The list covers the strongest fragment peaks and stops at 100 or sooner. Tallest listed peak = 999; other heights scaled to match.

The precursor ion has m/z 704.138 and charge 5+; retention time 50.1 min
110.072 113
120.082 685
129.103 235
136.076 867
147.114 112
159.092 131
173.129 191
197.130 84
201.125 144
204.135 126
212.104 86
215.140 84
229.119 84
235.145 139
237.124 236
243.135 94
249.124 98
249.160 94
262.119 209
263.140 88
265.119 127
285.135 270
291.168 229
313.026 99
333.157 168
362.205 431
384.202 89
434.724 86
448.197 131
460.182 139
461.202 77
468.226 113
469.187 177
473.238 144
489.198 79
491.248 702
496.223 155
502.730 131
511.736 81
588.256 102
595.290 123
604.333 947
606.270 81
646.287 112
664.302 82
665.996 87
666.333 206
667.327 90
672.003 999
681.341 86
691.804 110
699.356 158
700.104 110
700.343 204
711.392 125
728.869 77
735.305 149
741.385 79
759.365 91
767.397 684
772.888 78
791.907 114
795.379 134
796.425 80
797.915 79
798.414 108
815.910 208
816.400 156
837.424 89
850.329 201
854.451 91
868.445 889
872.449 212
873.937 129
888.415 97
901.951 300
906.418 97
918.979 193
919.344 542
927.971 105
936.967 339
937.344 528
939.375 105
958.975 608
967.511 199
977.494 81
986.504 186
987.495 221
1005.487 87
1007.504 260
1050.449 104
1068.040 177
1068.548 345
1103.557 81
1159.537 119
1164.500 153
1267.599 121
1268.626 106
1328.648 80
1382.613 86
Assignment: FHYGTEDSLGGFAYVEISSKEMTVTYIEASGK
Assignment confidence: very strong
Competing matches: -
Modifications: none
Molecular formula: C158H234N36O53S
Calculated monoisotopic mass: 3515.6443 Da
Bond coverage: 27 of 31
Precursor neutral mass: 3515.654 Da
Annotation:
y1+: 147.114
y2+: 204.135
y3+: 291.168
y4+: 362.205
y5+: 491.248
y6+: 604.333
y7+: 767.397
y7++: 384.202
y8+: 868.445
y8++: 434.724
y9+: 967.511
y10+: 1068.548
y12+: 1328.648
y13++: 728.869
y15++: 815.910
y16++: 872.449
y17++: 936.967
y18++: 986.504
y19++: 1068.040
y20++: 1103.557
b2+: 285.135
b3+: 448.197
b5+: 606.270
b6+: 735.305
b7+: 850.329
b8++: 469.187
b9+: 1050.449
b11+: 1164.500
b13+: 1382.613
b13++: 691.804
b21++: 1159.537
y1-H2O+: 129.103
y5-H2O+: 473.238
y5-H2O++: 237.124
y17-H2O++: 927.971
y18-H2O++: 977.494
b5-H2O+: 588.256
b8-H2O++: 460.182
internal SL-CO: 173.129
internal SL: 201.125
internal EI-CO: 215.140
internal VE: 229.119
internal YV-CO: 235.145
internal EI: 243.135
internal GGF: 262.119
internal YV: 263.140
internal TY: 265.119
internal GGFA: 333.157
immonium H: 110.072
immonium F: 120.082
immonium Y: 136.076

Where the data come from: Sample species: Homo sapiens. Proteins were proteolysed with trypsin. The spectra were recorded with HCD fragmentation.